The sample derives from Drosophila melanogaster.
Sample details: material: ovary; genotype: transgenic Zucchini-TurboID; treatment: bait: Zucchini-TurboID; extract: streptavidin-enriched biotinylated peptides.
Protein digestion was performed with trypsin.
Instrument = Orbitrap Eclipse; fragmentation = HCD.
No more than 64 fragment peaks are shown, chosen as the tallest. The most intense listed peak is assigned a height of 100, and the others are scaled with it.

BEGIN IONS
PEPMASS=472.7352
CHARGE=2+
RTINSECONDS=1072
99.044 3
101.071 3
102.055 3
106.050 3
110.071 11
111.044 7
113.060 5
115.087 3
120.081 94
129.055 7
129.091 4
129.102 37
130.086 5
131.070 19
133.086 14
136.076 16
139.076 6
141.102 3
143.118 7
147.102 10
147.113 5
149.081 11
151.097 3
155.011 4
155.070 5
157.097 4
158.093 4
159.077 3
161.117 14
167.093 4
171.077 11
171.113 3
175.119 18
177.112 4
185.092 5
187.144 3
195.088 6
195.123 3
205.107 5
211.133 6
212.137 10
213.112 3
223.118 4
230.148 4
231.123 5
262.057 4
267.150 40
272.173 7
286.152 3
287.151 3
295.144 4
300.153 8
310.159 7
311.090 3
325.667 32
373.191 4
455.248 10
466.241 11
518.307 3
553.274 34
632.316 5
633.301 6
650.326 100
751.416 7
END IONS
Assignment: FFPSYQR [0.95]
Formula: C46H61N11O11 | Calculated mass: 943.4552 Da | Precursor mass error: +0.7 ppm | Matched intensity: 54% | Backbone bonds with an ion: 4 of 6 | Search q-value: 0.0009 | From protein: Trans-1,2-dihydrobenzene-1,2-diol dehydrogenase (Dmel\CG3609, Q9VQB4) | Location: 130-136 | Species: Drosophila melanogaster
Marked peaks: 175.119 y1, 466.241 y3, 553.274 y4, 650.326 y5, 325.667 y5++, 295.144 b2, 158.093 y1-NH3, 286.152 y2-NH3, 632.316 y5-H2O, 633.301 y5-NH3, 267.150 a2, 157.097 int(PS-CO), 185.092 int(PS), 101.071 immonium Q, 120.081 immonium F, 136.076 immonium Y